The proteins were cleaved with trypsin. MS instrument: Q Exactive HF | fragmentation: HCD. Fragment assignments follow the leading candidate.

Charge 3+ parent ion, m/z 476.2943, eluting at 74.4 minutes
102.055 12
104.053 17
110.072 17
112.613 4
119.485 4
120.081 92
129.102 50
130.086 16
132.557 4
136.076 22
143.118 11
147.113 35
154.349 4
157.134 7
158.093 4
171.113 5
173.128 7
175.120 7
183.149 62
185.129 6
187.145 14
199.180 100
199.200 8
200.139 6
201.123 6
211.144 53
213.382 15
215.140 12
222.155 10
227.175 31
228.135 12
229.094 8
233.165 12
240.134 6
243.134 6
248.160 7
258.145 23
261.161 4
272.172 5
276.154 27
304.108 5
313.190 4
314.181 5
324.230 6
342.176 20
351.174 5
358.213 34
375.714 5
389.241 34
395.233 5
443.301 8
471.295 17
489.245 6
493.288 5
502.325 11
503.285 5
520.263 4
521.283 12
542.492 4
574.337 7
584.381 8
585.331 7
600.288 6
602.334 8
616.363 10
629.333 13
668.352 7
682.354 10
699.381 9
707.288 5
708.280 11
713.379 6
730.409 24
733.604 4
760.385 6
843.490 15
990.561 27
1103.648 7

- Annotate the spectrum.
  147.113 (y1 +K) | 276.154 (y2 +E) | 389.241 (y3 +I) | 502.325 (y4 +I) | 616.363 (y5 +N) | 730.409 (y6 +N) | 843.490 (y7 +I) | 990.561 (y8 +F) | 1103.648 (y9 +L) | 227.175 (b2 +LI) | 324.230 (b3 +P) | 584.381 (b5 +LF) | 129.102 (y1-H2O) | 130.086 (y1-NH3) | 258.145 (y2-H2O) | 713.379 (y6-NH3) | 199.180 (a2) | 183.149 (int IP-CO) | 200.139 (int IN-CO) | 211.144 (int IP) | 215.140 (int IE-CO) | 228.135 (int IN) | 229.094 (int NN) | 233.165 (int LF-CO) | 243.134 (int IE) | 261.161 (int LF) | 342.176 (int INN) | 358.213 (int PLF) | 471.295 (int IPLF) | 489.245 (int FINN) | 699.381 (int PLFINN) | 102.055 (immonium E) | 120.081 (immonium F)

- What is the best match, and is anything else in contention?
  - LIPLFINNIIEK [0.99]